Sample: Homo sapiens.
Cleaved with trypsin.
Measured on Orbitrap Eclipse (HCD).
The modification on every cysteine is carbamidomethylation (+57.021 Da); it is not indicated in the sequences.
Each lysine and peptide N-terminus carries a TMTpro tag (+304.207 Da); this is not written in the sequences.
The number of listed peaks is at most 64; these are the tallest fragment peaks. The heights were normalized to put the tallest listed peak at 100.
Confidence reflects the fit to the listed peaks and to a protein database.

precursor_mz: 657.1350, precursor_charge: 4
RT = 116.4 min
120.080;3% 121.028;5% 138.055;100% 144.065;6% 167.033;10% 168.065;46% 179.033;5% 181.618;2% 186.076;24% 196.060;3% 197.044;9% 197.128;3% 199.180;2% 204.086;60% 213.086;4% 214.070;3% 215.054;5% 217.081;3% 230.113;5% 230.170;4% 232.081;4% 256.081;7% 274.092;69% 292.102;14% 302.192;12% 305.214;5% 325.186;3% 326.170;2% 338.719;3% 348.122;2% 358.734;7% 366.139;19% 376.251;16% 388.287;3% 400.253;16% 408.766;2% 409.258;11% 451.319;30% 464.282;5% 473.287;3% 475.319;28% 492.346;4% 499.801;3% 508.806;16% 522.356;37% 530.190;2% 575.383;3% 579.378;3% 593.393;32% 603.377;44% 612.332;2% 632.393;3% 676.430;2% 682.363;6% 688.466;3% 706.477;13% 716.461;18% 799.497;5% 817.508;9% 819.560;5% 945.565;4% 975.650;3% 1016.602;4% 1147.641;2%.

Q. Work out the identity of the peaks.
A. 305.214 = tag ion; 348.122 = int MDT; 376.251 = b1; 451.319 = y1; 475.319 = b2; 522.356 = y2; 575.383 = a3; 579.378 = y9-H2O²⁺; 593.393 = y3; 603.377 = b3; 688.466 = y4-H2O; 706.477 = y4; 716.461 = b4; 799.497 = b5-H2O; 817.508 = b5; 819.560 = y5; 945.565 = b6; 975.650 = y7; 1016.602 = b7; 1147.641 = b8

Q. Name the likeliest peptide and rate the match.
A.
#1 AVQLTQAMDTSTVGVLLAAK (confidence 0.99)

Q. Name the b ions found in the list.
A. b1, b2, b3, b4, b5, b6, b7 and b8.

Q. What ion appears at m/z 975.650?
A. Ion: y7. m/z: 975.650. Corresponds to the last 7 residues (GVLLAAK), charge 1+.

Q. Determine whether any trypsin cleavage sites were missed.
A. None present.

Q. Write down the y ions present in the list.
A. y1, y2, y3, y4, y5 and y7.